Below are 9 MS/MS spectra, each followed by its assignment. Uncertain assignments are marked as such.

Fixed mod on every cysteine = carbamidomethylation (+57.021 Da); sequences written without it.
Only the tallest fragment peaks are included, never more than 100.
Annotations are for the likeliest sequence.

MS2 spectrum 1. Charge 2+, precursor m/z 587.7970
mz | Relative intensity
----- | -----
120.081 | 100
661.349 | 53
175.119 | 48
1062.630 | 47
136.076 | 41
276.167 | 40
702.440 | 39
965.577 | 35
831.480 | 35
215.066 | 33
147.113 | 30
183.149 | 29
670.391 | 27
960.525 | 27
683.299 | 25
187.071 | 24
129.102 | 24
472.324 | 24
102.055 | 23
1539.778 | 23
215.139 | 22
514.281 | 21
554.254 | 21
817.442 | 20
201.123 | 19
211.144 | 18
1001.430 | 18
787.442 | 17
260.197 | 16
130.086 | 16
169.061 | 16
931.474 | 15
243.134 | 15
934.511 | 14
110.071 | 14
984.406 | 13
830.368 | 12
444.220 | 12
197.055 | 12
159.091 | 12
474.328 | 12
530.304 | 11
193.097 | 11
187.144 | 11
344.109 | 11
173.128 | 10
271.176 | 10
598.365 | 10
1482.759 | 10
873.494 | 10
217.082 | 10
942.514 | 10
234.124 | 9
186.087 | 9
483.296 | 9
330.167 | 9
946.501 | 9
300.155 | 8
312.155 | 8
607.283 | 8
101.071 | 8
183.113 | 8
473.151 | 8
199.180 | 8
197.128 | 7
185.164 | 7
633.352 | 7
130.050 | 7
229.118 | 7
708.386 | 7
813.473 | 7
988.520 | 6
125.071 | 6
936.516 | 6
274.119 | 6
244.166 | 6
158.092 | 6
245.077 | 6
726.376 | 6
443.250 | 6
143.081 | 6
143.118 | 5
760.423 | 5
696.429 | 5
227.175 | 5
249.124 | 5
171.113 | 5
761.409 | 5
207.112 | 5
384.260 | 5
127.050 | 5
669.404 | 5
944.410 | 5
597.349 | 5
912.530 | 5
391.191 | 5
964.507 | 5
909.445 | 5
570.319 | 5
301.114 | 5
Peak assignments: 147.113: y1+ +K; 260.197: y2+ +I; 474.328: y4+ +TL; 702.440: y6+ +LD; 831.480: y7+ +E; 960.525: y8+ +E; 215.066: b2+ +[Acetyl]-GD; 344.109: b3+ +E; 473.151: b4+ +E; 129.102: y1-H2O+; 130.086: y1-NH3+; 813.473: y7-H2O+; 942.514: y8-H2O+; 197.055: b2-H2O+; 187.071: a2+; 102.055: immonium E
Proposed peptides:
- [Acetyl]-GDEELDTLIK (75%)
Measured neutral mass: 1173.579 Da

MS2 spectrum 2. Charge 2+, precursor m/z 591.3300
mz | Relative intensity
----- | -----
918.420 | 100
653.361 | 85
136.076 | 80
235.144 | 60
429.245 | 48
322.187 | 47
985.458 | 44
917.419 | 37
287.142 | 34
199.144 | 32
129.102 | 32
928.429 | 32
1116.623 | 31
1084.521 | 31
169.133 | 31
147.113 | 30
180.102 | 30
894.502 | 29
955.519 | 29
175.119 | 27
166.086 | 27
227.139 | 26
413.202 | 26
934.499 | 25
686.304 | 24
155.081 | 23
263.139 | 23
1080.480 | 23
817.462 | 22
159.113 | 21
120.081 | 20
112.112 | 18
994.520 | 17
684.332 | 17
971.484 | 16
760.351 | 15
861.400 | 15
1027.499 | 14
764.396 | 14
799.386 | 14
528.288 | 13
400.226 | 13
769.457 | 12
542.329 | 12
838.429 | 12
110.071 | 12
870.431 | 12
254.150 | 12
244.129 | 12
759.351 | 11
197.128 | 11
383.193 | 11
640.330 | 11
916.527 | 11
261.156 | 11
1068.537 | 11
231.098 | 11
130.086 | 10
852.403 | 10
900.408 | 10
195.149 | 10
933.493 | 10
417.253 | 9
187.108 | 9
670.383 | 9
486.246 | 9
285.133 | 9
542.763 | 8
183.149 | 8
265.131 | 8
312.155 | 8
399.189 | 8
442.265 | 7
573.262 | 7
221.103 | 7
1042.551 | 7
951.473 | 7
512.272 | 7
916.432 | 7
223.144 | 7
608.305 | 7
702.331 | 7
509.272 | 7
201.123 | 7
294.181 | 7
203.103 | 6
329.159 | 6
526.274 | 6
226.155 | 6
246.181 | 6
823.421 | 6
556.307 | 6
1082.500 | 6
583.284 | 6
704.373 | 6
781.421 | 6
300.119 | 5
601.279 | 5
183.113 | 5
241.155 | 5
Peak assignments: 147.113: y1+ +K; 261.156: y2+ +N; 429.245: y4+ +PA; 542.329: y5+ +L; 670.383: y6+ +Q; 769.457: y7+ +V; 955.519: y9+ +GE; 1042.551: y10+ +S; 227.139: b2+ +[Delta:H(2)C(2)]-IS; 413.202: b4+ +GE; 512.272: b5+ +V; 640.330: b6+ +Q; 129.102: y1-H2O+; 130.086: y1-NH3+; 244.129: y2-NH3+; 653.361: y6-NH3+; 112.112: a1+; 199.144: a2+
Proposed peptides:
- [Delta:H(2)C(2)]-ISGEVQLPANK (85%)
Theoretical neutral mass: 1180.6452 Da | Bonds covered: 8 of 10 | Measured neutral mass: 1180.645 Da

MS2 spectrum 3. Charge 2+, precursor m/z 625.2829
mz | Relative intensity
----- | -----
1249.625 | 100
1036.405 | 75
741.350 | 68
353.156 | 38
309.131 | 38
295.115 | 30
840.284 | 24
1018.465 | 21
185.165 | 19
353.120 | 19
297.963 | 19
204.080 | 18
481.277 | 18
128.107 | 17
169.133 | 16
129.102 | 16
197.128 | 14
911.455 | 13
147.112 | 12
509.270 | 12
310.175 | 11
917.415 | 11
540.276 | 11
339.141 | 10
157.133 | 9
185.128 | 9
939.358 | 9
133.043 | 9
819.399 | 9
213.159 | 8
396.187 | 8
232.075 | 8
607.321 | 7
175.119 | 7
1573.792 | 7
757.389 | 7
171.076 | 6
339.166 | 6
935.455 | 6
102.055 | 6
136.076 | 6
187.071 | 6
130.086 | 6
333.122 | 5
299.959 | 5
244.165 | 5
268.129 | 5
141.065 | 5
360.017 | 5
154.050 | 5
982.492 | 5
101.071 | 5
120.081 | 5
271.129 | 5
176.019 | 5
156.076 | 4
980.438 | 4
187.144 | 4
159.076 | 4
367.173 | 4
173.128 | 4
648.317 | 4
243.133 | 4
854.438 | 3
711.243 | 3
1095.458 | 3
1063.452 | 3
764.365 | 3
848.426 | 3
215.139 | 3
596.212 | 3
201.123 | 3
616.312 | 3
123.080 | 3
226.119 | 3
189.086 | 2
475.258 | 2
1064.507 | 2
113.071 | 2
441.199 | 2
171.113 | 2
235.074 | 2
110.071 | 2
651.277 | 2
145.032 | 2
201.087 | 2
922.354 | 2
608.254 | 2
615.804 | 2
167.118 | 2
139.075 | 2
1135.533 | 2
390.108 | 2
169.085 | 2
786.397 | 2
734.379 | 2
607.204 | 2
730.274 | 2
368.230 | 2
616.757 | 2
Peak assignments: 147.112: y1+ +K; 596.212: y4+ +CEC; 711.243: y5+ +D; 840.284: y6+ +E; 939.358: y7+ +V; 1036.405: y8+ +P; 213.159: b2+ +VL; 129.102: y1-H2O+; 130.086: y1-NH3+; 185.165: a2+; 102.055: immonium E; 133.043: immonium C(cam)
Proposed peptides:
- VLPVEDCECK isolated at M+1 (99%)
Theoretical neutral mass: 1247.5526 Da | Bonds covered: 6 of 9 | Measured neutral mass: 1248.551 Da (M+1 peak)

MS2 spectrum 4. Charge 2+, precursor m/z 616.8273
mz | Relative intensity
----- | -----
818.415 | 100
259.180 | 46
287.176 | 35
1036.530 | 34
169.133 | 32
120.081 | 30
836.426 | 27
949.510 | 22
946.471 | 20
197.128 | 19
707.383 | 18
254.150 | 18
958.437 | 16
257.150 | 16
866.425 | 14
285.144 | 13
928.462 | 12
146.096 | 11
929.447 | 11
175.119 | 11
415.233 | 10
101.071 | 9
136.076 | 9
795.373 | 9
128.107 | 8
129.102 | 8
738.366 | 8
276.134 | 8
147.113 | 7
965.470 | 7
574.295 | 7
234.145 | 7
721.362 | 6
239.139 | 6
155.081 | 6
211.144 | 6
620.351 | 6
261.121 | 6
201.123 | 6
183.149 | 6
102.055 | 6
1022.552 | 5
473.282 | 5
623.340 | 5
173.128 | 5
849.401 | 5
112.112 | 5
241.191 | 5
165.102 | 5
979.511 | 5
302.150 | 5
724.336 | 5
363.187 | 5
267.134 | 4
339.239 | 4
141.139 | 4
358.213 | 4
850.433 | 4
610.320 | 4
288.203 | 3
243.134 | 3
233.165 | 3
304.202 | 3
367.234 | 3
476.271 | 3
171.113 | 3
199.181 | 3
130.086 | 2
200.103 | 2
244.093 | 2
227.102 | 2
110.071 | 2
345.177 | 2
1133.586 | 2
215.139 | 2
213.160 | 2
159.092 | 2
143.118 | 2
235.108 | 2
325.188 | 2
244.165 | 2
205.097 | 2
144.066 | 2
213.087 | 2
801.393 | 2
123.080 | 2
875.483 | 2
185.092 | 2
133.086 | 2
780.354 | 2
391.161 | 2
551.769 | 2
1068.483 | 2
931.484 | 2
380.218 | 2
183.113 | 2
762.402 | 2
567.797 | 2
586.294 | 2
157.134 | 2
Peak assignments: 147.113: y1+ +K; 234.145: y2+ +S; 363.187: y3+ +E; 476.271: y4+ +L; 623.340: y5+ +F; 738.366: y6+ +D; 866.425: y7+ +Q; 979.511: y8+ +L; 1036.530: y9+ +G; 197.128: b2+ +[Delta:H(2)C(2)]-VA; 254.150: b3+ +G; 367.234: b4+ +L; 610.320: b6+ +QD; 129.102: y1-H2O+; 130.086: y1-NH3+; 345.177: y3-H2O+; 849.401: y7-NH3+; 169.133: a2+; 339.239: a4+; 391.161: internal QDF; 101.071: immonium Q; 102.055: immonium E; 120.081: immonium F
Proposed peptides:
- [Delta:H(2)C(2)]-VAGLQDFLESK (70%)
Measured neutral mass: 1231.640 Da

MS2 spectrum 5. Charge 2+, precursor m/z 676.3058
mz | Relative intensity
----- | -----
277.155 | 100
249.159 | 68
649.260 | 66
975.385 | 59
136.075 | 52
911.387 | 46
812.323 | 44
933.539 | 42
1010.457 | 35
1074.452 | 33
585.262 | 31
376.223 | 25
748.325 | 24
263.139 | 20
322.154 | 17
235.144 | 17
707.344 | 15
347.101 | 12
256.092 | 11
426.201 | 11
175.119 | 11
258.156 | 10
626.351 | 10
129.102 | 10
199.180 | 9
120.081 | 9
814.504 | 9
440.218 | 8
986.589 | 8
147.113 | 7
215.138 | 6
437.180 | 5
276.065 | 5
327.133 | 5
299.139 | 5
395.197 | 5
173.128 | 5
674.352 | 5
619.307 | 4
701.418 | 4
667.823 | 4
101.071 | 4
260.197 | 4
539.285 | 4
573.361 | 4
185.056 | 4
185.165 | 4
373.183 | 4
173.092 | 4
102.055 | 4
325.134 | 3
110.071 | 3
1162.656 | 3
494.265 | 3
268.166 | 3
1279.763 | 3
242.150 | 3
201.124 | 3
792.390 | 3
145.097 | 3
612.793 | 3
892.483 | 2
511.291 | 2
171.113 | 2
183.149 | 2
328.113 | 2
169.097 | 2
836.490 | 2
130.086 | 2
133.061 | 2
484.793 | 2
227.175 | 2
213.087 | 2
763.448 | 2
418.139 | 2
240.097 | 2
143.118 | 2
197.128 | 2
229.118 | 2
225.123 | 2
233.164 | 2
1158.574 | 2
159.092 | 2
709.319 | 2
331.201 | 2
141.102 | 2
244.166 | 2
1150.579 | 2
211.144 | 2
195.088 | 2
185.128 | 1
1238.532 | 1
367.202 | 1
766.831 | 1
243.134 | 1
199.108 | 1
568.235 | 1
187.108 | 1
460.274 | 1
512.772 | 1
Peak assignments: 175.119: y1+ +R; 322.154: y2+ +M[Oxidation]; 437.180: y3+ +D; 649.260: y5+ +PD; 325.134: y5++; 812.323: y6+ +Y; 975.385: y7+ +Y; 1074.452: y8+ +V; 277.155: b2+ +LY; 376.223: b3+ +V; 539.285: b4+ +Y; 258.156: y2-CH4SO+; 373.183: y3-CH4SO+; 585.262: y5-CH4SO+; 748.325: y6-CH4SO+; 911.387: y7-CH4SO+; 1010.457: y8-CH4SO+; 249.159: a2+; 511.291: a4+; 213.087: internal PD; 235.144: internal YV-CO; 263.139: internal YV; 299.139: internal YY-CO; 327.133: internal YY; 328.113: internal PDD; 426.201: internal YVY; 136.075: immonium Y
Proposed peptides:
- LYVYYPDDM[Oxidation]R isolated at M+1 (99%)
Theoretical neutral mass: 1349.5962 Da | Bonds covered: 7 of 9 | Measured neutral mass: 1350.597 Da (M+1 peak)

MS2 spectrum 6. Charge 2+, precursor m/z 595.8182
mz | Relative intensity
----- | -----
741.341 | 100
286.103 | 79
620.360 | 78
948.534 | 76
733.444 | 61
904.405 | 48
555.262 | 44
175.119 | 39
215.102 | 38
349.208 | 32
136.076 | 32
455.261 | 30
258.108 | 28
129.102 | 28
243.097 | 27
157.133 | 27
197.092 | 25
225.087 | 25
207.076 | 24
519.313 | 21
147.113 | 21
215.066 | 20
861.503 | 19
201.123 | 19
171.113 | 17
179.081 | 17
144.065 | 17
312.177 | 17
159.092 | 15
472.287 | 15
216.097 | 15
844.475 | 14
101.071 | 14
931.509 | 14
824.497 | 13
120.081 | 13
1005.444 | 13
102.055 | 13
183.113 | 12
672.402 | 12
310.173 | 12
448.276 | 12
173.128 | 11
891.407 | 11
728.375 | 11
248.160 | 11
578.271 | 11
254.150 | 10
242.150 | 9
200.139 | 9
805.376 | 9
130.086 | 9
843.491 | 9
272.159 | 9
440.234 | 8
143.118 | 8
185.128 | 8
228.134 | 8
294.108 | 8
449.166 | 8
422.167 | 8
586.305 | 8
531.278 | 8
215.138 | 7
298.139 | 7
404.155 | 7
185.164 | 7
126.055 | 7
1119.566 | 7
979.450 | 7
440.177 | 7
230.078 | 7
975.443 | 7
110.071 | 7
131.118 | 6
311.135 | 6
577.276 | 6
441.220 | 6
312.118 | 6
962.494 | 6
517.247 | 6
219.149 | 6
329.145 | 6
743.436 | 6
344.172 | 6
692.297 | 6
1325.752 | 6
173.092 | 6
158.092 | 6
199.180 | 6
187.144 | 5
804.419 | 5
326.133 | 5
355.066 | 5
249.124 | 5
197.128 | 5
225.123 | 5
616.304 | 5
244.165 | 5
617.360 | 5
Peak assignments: 147.113: y1+ +K; 248.160: y2+ +T; 349.208: y3+ +T; 448.276: y4+ +V; 519.313: y5+ +A; 620.360: y6+ +T; 733.444: y7+ +L; 861.503: y8+ +Q; 948.534: y9+ +S; 243.097: b2+ +[Acetyl]-EA; 129.102: y1-H2O+; 130.086: y1-NH3+; 843.491: y8-H2O+; 844.475: y8-NH3+; 931.509: y9-NH3+; 225.087: b2-H2O+; 312.118: b3-H2O+; 440.177: b4-H2O+; 144.065: a1+; 215.102: a2+; 254.150: internal TAV-H2O; 272.159: internal TAV; 101.071: immonium Q; 102.055: immonium E
Proposed peptides:
- [Acetyl]-EASQLTAVTTK (70%)
Measured neutral mass: 1189.622 Da

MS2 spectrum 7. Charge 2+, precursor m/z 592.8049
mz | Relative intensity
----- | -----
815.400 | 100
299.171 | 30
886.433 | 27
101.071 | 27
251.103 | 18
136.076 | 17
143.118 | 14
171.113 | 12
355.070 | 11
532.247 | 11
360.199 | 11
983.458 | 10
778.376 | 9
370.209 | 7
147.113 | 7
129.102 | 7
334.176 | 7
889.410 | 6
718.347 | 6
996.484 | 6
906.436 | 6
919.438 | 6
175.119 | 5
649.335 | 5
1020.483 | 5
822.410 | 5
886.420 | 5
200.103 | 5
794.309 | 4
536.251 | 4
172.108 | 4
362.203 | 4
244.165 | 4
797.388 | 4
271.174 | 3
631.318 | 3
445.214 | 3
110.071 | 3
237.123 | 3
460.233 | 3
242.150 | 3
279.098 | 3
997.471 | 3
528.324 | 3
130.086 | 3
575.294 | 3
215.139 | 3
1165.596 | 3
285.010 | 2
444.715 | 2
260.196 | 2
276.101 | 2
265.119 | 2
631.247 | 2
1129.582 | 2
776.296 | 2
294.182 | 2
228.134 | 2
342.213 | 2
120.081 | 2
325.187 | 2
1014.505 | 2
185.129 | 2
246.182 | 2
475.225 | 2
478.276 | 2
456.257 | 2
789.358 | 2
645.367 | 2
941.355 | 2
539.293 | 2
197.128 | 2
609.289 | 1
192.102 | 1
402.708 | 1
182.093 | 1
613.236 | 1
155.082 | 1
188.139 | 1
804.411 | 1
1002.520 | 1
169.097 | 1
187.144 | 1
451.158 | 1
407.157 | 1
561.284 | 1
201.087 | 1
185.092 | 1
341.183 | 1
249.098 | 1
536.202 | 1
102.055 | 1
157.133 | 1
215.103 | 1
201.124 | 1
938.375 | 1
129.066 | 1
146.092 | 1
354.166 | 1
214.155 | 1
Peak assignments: 175.119: y1+ +R; 360.199: y3+ +GQ; 475.225: y4+ +N[Deamidated]; 532.247: y5+ +G; 631.318: y6+ +V; 718.347: y7+ +S; 815.400: y8+ +P; 886.433: y9+ +A; 171.113: b2+ +GL; 299.171: b3+ +Q; 370.209: b4+ +A; 797.388: y8-H2O+; 996.484: y10-H2O+; 997.471: y10-NH3+; 143.118: a2+; 271.174: a3+; 342.213: a4+; 169.097: internal AP; 172.108: internal QA-CO; 185.092: internal PS; 200.103: internal QA; 214.155: internal LQ-CO; 242.150: internal LQ; 341.183: internal PSVG; 101.071: immonium Q
Proposed peptides:
- GLQAPSVGN[Deamidated]GQR (98%)
Theoretical neutral mass: 1183.5945 Da | Bonds covered: 9 of 11 | Measured neutral mass: 1183.595 Da

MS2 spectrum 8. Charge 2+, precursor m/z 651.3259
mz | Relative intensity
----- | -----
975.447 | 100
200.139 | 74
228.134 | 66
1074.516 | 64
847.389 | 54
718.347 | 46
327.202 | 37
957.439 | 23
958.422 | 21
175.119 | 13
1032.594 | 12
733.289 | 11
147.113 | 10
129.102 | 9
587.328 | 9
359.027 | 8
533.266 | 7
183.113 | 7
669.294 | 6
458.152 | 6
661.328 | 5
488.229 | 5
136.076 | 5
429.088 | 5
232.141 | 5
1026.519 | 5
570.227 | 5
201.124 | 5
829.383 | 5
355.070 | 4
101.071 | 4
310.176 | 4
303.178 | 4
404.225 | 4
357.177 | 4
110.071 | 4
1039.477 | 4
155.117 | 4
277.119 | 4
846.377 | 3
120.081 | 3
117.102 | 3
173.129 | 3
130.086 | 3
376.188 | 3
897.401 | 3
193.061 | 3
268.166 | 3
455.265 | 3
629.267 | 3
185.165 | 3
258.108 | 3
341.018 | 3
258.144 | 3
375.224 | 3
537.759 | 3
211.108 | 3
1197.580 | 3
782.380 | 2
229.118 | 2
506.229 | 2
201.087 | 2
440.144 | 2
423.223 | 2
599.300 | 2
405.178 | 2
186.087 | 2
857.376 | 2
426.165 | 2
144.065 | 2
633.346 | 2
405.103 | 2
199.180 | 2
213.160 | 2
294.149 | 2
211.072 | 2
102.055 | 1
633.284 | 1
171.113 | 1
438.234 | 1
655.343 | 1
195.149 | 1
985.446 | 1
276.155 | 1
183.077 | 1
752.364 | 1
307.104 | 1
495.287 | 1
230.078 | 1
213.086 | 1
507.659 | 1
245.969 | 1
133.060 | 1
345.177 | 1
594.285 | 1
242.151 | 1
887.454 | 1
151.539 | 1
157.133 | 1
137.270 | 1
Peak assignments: 175.119: y1+ +R; 232.141: y2+ +G; 303.178: y3+ +A; 404.225: y4+ +T; 533.266: y5+ +E; 661.328: y6+ +Q; 718.347: y7+ +G; 847.389: y8+ +E; 975.447: y9+ +Q; 488.229: y9++; 1074.516: y10+ +V; 537.759: y10++; 228.134: b2+ +NL; 327.202: b3+ +V; 455.265: b4+ +Q; 829.383: y8-H2O+; 957.439: y9-H2O+; 958.422: y9-NH3+; 211.108: b2-NH3+; 310.176: b3-NH3+; 438.234: b4-NH3+; 752.364: b7-NH3+; 200.139: a2+; 185.165: internal LV-CO; 186.087: internal GQ; 213.160: internal LV; 258.108: internal QE; 357.177: internal VQE; 101.071: immonium Q; 102.055: immonium E
Proposed peptides:
- NLVQEGQETAGR (99%)
Theoretical neutral mass: 1300.6371 Da | Bonds covered: 10 of 11 | Measured neutral mass: 1300.637 Da | Cleavage: one end was not made by the enzyme

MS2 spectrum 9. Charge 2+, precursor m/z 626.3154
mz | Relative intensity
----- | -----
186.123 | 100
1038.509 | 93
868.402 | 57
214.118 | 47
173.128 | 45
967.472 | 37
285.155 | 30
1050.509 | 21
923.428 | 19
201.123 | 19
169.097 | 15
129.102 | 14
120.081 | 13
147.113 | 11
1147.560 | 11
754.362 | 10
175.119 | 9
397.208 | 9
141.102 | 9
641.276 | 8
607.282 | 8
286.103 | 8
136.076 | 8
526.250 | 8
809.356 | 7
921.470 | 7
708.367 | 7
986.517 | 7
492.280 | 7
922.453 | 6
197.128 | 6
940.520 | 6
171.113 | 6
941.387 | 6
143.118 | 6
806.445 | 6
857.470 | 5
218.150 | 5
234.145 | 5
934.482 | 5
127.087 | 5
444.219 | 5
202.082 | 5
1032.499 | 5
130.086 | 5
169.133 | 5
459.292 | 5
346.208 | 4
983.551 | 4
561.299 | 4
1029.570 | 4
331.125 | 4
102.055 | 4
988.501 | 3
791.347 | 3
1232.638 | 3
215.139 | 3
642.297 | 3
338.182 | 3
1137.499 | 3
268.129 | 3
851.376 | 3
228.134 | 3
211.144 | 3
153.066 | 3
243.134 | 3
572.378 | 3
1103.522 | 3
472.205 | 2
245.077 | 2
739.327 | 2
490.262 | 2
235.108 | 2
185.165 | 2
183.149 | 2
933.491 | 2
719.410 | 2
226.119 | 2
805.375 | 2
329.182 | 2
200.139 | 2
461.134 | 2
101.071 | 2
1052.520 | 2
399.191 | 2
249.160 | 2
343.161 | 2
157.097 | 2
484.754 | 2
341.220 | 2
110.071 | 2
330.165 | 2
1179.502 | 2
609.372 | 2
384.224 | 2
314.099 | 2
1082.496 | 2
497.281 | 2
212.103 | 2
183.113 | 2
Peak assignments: 147.113: y1+ +K; 218.150: y2+ +A; 346.208: y3+ +Q; 459.292: y4+ +L; 572.378: y5+ +L; 719.410: y6+ +M[Oxidation]; 806.445: y7+ +S; 921.470: y8+ +D; 1050.509: y9+ +E; 201.123: b2+ +SL; 330.165: b3+ +E; 129.102: y1-H2O+; 130.086: y1-NH3+; 200.139: y2-H2O+; 329.182: y3-NH3+; 857.470: y8-CH4SO+; 986.517: y9-CH4SO+; 1032.499: y9-H2O+; 183.113: b2-H2O+; 173.128: a2+; 101.071: immonium Q; 102.055: immonium E
Proposed peptides:
- SLEDSM[Oxidation]LLQAK isolated at M+1 (90%)
Theoretical neutral mass: 1249.6224 Da | Bonds covered: 9 of 10 | Measured neutral mass: 1250.616 Da (M+1 peak)

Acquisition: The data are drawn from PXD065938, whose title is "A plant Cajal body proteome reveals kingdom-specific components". The biological material was derived from Nicotiana benthamiana. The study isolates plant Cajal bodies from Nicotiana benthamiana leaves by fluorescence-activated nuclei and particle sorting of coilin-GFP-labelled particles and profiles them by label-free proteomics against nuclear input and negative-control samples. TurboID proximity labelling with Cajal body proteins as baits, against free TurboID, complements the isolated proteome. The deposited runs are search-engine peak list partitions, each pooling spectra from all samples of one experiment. Protein cleavage by trypsin. The peak lists were processed by MaxQuant, which moves fragments of known charge to their 1+ m/z.